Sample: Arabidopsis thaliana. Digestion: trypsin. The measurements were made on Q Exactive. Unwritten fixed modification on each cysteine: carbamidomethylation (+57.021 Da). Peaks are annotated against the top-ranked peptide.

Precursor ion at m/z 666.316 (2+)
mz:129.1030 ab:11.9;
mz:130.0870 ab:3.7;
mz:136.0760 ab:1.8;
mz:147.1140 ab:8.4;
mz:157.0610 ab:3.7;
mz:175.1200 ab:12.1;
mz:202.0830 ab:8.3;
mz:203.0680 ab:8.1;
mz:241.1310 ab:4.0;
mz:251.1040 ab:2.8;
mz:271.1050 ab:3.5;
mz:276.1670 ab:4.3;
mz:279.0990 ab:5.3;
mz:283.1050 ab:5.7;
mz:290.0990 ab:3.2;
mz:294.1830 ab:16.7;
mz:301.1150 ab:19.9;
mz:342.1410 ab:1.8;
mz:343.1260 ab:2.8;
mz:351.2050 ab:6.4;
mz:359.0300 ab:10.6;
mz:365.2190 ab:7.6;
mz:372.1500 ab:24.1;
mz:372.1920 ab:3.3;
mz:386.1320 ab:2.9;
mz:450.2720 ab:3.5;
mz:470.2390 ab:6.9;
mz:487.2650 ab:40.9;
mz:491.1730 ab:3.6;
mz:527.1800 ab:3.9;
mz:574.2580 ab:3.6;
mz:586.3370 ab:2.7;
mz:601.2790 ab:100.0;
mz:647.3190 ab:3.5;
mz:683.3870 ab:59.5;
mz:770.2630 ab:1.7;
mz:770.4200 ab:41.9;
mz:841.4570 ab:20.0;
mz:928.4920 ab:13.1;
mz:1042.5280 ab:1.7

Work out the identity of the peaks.
175.1200: y1
202.0830: internal-SN
203.0680: b2
276.1670: y2
290.0990: b3
294.1830: internal-PVP
386.1320: b4-18
470.2390: y4-17
487.2650: y4
491.1730: b5
586.3370: y5
683.3870: y6
770.4200: y7
841.4570: y8
928.4920: y9
1042.5280: y10

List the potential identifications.
1. SDSNSASPVPNTR, 99%

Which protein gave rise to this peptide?
Putative WEB family protein At1g65010, chloroplastic (At1g65010, F4I8B9), residues 32 to 44 (shared; other genes: 2).